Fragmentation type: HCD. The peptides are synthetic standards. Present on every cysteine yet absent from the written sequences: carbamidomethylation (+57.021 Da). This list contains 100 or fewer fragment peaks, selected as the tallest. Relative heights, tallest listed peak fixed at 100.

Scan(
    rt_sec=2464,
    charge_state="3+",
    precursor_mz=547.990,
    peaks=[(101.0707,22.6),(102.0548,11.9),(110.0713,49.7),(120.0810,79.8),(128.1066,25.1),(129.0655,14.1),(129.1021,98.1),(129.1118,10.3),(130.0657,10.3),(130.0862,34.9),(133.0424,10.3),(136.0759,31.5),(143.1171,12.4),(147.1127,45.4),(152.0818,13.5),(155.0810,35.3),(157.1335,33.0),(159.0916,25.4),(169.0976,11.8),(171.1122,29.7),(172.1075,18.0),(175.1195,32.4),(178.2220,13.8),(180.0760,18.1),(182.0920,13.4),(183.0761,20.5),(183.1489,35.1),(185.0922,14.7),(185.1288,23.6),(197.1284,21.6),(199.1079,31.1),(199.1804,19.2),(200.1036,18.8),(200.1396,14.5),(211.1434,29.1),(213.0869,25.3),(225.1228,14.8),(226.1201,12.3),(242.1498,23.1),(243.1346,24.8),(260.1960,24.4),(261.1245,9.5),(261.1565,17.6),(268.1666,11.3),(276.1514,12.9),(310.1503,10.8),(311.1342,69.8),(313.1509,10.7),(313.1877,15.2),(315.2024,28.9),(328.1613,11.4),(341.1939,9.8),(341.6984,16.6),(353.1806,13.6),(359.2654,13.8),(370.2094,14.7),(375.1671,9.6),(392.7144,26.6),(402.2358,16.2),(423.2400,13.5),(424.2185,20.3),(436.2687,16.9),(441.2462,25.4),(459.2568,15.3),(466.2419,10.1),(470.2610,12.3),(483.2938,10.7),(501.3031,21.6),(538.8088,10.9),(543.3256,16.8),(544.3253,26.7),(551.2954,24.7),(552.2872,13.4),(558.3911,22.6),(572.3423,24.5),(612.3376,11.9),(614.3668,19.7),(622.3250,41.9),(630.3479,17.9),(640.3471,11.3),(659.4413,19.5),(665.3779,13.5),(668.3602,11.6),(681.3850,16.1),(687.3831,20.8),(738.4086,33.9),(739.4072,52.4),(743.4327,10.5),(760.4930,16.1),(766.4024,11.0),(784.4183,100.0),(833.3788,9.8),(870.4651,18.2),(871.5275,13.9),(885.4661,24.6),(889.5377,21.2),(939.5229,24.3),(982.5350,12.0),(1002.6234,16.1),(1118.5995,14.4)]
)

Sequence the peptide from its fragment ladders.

The neutral mass of the precursor (m/z 547.990, 3+) is 1640.948 Da.

From a start of water plus a proton (19.018), the y ions read from the C-terminal end:
y1 147.1127: +128.0949 = K
y2 260.1960: +113.0833 = L/I
y3 359.2654: +99.0694 = V
y5 558.3911: +199.1257 = maybe A + K; order not shown
y6 659.4413: +101.0502 = T
y7 760.4930: +101.0517 = T
y8 889.5377: +129.0447 = E
y9 1002.6234: +113.0857 = L/I
From the final y ion to the whole peptide (MH+): 639.33 = unidentified residues

Beginning at a proton (1.007), read the b ions from the N-terminus:
b2 200.1036: +199.0963 = maybe A + Q; order not shown
b3 328.1613: +128.0577 = Q
b4 441.2462: +113.0849 = L/I
b6 640.3471: +199.1009 = maybe A + Q; order not shown

Result: [gap 199.0963]QL[gap 199.1009]LETT[gap 199.1257]VLK, incomplete where a mass is shown. Read L as L or I.

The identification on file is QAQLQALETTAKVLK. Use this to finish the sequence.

The gap of 199.0963 is QA, calculated 199.096.
The gap of 199.1009 is QA, calculated 199.096.
The gap of 199.1257 is AK, calculated 199.132.
The whole peptide comes to 1640.946 Da, against 1640.948 measured.

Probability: 99%
Marked peaks:
- y1 +K, 147.1127
- y2 +L, 260.1960
- y3 +V, 359.2654
- y5 +AK, 558.3911
- y6 +T, 659.4413
- y7 +T, 760.4930
- y8 +E, 889.5377
- y9 +L, 1002.6234
- b2 +QA, 200.1036
- b3 +Q, 328.1613
- b4 +L, 441.2462
- b6 +QA, 640.3471
- y1-H2O, 129.1021
- y1-NH3, 130.0862
- y8-H2O, 871.5275
- y8-H2O^2, 436.2687
- b2-H2O, 182.0920
- b2-NH3, 183.0761
- b3-H2O, 310.1503
- b3-NH3, 311.1342
- b4-H2O, 423.2400
- b4-NH3, 424.2185
- b5-H2O, 551.2954
- b5-NH3, 552.2872
- b6-H2O, 622.3250
- a1, 101.0707
- a2, 172.1075
- int AQL, 313.1877
- int QLQ, 370.2094
- int TTAK, 402.2358
- imm. E, 102.0548